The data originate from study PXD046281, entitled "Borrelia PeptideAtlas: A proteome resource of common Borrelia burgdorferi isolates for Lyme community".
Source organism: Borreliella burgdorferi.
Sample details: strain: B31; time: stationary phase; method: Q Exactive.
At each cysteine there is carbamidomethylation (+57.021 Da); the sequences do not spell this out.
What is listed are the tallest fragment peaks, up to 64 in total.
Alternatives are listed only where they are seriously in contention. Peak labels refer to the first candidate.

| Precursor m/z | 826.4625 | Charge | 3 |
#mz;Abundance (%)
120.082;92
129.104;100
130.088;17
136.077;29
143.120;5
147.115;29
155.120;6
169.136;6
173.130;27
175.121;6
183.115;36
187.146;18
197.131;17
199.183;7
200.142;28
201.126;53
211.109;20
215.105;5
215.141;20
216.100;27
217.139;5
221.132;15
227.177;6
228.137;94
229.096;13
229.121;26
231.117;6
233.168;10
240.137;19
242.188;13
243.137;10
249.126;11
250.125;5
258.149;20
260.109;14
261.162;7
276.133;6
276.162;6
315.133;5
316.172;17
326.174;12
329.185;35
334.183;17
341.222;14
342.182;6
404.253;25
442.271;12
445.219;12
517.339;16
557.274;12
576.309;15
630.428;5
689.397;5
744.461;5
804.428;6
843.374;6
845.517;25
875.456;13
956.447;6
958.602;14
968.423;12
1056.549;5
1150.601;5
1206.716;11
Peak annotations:
y1-H2O 129.104
b2 228.137
imm. F 120.082
internal LTN 329.185
y1 147.115
a2 200.142
y3 404.253
y7 845.517
b2-NH3 211.109
y2-H2O 258.149
y1-NH3 130.088
y4 517.339
b3 341.222
y8 958.602
internal LTNL 442.271
y10 1206.716
y2 276.162
internal NLN 342.182
b9 1056.549
y5 630.428
y6 744.461
Proposed sequence: LNLNNTEKETLTFLTNLLKEK as its M+1 isotope [moderate, 65%] / LNLN(+0.98)NTEKETLTFLTNLLKEK [very weak, 15%] / LNLNN(+0.98)TEKETLTFLTNLLKEK [very weak, 10%]
Neutral mass: 2476.366 Da (M+1 peak)